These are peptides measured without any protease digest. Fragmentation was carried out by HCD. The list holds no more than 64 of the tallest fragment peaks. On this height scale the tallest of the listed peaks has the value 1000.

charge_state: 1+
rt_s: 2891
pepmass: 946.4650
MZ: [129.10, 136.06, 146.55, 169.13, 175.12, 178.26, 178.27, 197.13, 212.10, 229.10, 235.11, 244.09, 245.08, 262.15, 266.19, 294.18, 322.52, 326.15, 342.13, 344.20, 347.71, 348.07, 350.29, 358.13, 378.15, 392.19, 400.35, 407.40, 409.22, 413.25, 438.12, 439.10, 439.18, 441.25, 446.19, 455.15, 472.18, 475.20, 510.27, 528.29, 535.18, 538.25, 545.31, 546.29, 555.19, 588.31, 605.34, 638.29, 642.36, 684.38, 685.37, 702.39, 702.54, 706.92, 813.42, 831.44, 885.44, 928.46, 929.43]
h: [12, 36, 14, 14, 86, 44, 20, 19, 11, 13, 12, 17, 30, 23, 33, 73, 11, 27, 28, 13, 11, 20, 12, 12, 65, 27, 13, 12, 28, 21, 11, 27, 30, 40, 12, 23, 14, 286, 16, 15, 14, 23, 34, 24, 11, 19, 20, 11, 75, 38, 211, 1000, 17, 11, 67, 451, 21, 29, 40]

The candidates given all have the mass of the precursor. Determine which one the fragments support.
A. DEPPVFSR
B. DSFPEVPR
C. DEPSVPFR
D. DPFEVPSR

Option A: DEPPVFSR. Matched b and y fragment ions: 10 for A, 2 for B, 6 for C and 3 for D.

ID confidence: confident, 99%
Marked peaks: 169.13 int(PV-CO), 175.12 y1, 197.13 int(PV), 235.11 int(FS), 245.08 b2, 262.15 y2, 294.18 int(PPV), 342.13 b3, 409.22 y3, 439.18 b4, 441.25 int(PPVF), 528.29 int(PPVFS), 538.25 b5, 588.31 y5-NH3, 605.34 y5, 684.38 y6-H2O, 685.37 y6-NH3, 702.39 y6, 813.42 y7-H2O, 831.44 y7, 928.46 prec-H2O, 929.43 prec-NH3